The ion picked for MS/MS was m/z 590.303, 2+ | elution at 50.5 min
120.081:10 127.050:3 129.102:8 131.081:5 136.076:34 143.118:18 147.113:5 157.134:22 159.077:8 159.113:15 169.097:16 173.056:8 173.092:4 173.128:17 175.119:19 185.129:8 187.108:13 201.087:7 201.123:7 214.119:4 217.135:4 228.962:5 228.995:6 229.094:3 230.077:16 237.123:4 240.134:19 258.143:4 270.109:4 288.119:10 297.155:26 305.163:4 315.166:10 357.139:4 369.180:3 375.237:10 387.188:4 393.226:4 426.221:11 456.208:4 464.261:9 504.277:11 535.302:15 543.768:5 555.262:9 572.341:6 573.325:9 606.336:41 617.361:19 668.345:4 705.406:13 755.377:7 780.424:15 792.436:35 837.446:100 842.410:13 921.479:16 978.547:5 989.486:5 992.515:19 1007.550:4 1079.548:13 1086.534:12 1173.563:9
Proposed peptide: GDGIGYLESIR
Probability: 99%
Elemental formula: C51H82N14O18 | Calculated mass: 1178.5932 Da | Measured neutral mass: 1178.591 Da
Fragment assignments:
175.119,y1
375.237,y3
504.277,y4
617.361,y5
780.424,y6
837.446,y7
1007.550,y9
173.056,b2
230.077,b3
136.076,imm. Y

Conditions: Sample details: organism: Metallosphaera javensis and Candidatus Micrarchaeota ARM-1; material: whole cells; treatment: co-culture with symbiont ARM-1. enzyme=trypsin. Instrument and fragmentation method: Orbitrap Exploris 480, HCD.